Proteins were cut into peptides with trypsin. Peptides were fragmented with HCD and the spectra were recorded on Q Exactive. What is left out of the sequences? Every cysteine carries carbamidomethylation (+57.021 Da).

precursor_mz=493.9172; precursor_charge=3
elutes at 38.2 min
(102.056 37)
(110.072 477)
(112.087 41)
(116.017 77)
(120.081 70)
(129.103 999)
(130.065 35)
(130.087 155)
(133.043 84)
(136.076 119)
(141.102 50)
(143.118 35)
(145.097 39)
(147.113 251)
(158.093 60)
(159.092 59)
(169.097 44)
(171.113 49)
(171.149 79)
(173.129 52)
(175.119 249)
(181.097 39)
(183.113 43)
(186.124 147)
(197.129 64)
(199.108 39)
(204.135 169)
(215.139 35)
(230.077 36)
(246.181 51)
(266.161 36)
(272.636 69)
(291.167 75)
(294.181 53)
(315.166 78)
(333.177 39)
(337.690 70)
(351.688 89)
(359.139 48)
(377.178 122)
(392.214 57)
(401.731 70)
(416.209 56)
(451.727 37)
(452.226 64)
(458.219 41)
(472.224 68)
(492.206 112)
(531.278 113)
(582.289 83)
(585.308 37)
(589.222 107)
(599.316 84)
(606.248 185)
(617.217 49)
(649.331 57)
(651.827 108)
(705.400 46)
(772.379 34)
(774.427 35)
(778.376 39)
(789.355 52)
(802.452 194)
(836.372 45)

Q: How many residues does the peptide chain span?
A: The peptide has 13 residues.

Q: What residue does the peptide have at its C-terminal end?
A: Lysine, written K.

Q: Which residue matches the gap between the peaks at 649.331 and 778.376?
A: The residue matching the gap of 129.045 is glutamate (E), residue mass 129.043.

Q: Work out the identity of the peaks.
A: 147.11 = y1 +K, 204.14 = y2 +G, 291.17 = y3 +S, 392.21 = y4 +T, 649.33 = y6 +AW, 778.38 = y7 +E, 458.22 = y8++ +H, 266.16 = b2 +HK, 452.23 = b4 +AD, 351.69 = b6++ +IH, 416.21 = b7++ +E, 451.73 = b8++ +A, 129.10 = y1-H2O, 130.09 = y1-NH3, 186.12 = y2-H2O, 315.17 = internal KAD, 102.06 = immonium E, 110.07 = immonium H, 159.09 = immonium W

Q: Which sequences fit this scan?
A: HKADIHEAWTSGK
Probability correct: 0.99

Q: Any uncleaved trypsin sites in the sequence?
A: 1, located after K2.